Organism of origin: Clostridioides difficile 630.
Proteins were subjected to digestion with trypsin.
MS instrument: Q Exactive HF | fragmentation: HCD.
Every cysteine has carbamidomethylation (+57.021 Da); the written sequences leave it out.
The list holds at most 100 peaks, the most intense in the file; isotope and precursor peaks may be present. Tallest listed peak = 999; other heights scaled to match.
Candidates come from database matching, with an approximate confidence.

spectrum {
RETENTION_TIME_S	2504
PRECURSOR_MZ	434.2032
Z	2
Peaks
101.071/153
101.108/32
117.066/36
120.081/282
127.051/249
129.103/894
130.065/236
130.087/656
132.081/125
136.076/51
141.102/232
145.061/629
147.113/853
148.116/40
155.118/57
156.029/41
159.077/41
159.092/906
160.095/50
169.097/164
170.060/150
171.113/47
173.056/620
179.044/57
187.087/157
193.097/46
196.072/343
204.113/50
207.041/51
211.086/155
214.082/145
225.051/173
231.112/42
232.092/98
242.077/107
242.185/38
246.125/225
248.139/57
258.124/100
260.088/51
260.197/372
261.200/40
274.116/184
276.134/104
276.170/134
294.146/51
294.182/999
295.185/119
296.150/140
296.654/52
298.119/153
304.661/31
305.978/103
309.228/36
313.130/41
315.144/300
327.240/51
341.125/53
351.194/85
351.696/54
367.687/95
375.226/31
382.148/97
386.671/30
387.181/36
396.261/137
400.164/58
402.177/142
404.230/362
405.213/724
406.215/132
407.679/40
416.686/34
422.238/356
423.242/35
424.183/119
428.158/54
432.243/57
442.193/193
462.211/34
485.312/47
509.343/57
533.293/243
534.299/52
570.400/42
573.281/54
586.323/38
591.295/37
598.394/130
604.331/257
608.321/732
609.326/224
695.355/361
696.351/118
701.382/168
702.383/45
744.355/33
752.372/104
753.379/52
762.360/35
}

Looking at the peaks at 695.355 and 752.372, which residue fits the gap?
Observed difference: 57.017. Matching residue: glycine (G). Residue mass: 57.021.

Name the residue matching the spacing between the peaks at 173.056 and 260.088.
The gap comes to 87.032. The residue that fits is serine (S), residue mass 87.032.

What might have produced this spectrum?
- DGSWQFK, 99%

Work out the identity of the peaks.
{"294.182": "y2", "159.092": "W immonium", "129.103": "y1-H2O", "147.113": "y1", "608.321": "y4", "405.213": "y3-NH3", "130.087": "y1-NH3", "145.061": "a2", "173.056": "b2", "404.230": "y3-H2O", "695.355": "y5", "422.238": "y3", "315.144": "internal-WQ", "120.081": "F immonium", "609.326": "y4 isotope", "101.071": "Q immonium", "402.177": "internal-SWQ", "296.150": "y4-NH3++", "276.170": "y2-H2O", "406.215": "y3-NH3 isotope", "295.185": "y2 isotope", "242.077": "b3-H2O", "276.134": "internal-QF", "752.372": "y6", "232.092": "a3", "367.687": "y6-H2O++", "248.139": "internal-QF-CO", "428.158": "b4-H2O", "296.654": "y4-NH3++ isotope", "753.379": "y6 isotope", "260.088": "b3", "160.095": "W immonium isotope", "148.116": "y1 isotope", "591.295": "y4-NH3", "423.242": "y3 isotope", "462.211": "internal-WQF", "101.108": "K immonium", "304.661": "y4++"}
Likely also present: KVVISAPATGDLK [z=3] - y2 260.197, b3 327.240, y3 375.226, y4 432.243, y5 533.293, b6 598.394, y6 604.331, y7 701.382